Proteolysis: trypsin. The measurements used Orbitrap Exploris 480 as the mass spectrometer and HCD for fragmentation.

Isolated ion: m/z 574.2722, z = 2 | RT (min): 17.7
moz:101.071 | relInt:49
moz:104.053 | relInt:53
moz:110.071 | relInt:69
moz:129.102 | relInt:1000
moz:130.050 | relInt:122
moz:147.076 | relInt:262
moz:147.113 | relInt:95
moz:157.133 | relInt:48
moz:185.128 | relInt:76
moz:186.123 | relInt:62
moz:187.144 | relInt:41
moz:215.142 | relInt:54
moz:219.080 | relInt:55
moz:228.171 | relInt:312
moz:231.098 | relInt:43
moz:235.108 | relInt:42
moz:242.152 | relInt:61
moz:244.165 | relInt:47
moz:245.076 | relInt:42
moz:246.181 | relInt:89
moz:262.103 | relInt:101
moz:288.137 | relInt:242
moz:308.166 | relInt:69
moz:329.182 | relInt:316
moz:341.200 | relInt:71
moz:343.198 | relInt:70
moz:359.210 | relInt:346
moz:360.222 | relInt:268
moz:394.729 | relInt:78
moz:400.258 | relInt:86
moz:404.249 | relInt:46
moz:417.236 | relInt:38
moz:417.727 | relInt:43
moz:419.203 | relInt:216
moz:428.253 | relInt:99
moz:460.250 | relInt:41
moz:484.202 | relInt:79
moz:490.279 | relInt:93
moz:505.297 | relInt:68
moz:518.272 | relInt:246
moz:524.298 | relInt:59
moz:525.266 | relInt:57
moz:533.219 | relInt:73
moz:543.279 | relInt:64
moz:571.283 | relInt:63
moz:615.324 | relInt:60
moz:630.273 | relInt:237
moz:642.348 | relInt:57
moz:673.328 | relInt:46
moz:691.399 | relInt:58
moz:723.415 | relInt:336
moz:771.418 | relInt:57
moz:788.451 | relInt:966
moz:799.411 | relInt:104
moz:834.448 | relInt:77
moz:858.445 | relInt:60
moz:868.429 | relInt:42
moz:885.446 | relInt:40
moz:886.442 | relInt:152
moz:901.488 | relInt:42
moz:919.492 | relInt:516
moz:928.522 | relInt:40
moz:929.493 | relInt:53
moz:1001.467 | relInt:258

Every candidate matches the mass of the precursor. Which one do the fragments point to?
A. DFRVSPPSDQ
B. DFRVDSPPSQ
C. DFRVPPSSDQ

The answer is C.

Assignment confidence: secure, 99%
Fragment assignments:
- 101.071: Q immonium
- 130.050: y1-17
- 147.076: y1
- 235.108: a2
- 245.076: y2-17
- 262.103: y2
- 308.166: b5^2
- 419.203: b3
- 484.202: int(PPSSD)
- 490.279: a4
- 518.272: b4
- 533.219: y5
- 615.324: b5
- 630.273: y6
- 771.418: a7
- 799.411: b7
- 858.445: a8
- 868.429: b8-18
- 885.446: y8
- 886.442: b8
- 1001.467: b9
Likely also present: VKMPSVTSAVK [z=2] - y1 147.113, b2 228.171, y2 246.181, b3 359.210, y4 404.249, y5 505.297, y7 691.399, y8 788.451, y9 919.492